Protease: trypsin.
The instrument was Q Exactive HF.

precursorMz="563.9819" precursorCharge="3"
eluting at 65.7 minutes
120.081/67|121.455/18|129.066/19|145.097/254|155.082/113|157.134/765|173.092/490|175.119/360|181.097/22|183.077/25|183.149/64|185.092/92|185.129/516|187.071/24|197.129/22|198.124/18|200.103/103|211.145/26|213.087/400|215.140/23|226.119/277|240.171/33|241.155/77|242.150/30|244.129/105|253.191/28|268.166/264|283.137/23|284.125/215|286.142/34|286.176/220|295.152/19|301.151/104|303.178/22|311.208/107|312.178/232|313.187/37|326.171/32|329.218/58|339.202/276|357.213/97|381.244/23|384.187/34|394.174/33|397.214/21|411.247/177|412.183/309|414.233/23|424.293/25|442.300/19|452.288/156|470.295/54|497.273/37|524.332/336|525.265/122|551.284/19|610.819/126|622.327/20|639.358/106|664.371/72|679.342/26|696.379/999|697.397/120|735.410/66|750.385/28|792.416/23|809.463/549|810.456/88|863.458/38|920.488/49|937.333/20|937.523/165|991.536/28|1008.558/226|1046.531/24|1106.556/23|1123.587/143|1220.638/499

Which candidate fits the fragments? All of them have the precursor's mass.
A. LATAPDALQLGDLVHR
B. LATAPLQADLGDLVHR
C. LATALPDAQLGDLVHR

C, sequence LATALPDAQLGDLVHR. Matched ions (b and y): 11 for A, 11 for B and 16 for C.

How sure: 99%
Labelled peaks:
| m/z | ion |
|---|---|
| 145.097 | int. AT-CO |
| 155.082 | int. AT-H2O |
| 157.134 | a2 |
| 173.092 | int. AT |
| 175.119 | y1 |
| 183.149 | int. LP-CO |
| 185.092 | int. PD-CO |
| 185.129 | b2 |
| 187.071 | int. DA |
| 200.103 | int. AQ |
| 211.145 | int. LP |
| 213.087 | int. PD |
| 226.119 | int. ATA-H2O |
| 242.150 | int. QL |
| 244.129 | int. ATA |
| 268.166 | b3-H2O |
| 284.125 | int. PDA |
| 286.142 | int. LGD |
| 286.176 | b3 |
| 295.152 | y2-NH3 |
| 312.178 | y2 |
| 313.187 | int. AQL |
| 326.171 | int. LPD |
| 329.218 | a4 |
| 339.202 | b4-H2O |
| 357.213 | b4 |
| 411.247 | y3 |
| 412.183 | int. PDAQ |
| 442.300 | a5 |
| 452.288 | b5-H2O |
| 470.295 | b5 |
| 524.332 | y4 |
| 525.265 | int. PDAQL |
| 610.819 | y11++ |
| 622.327 | y5-NH3 |
| 639.358 | y5 |
| 664.371 | b7-H2O |
| 696.379 | y6 |
| 735.410 | b8-H2O |
| 809.463 | y7 |
| 863.458 | b9-H2O |
| 920.488 | y8-NH3 |
| 937.523 | y8 |
| 991.536 | y9-NH3 |
| 1008.558 | y9 |
| 1106.556 | y10-NH3 |
| 1123.587 | y10 |
| 1220.638 | y11 |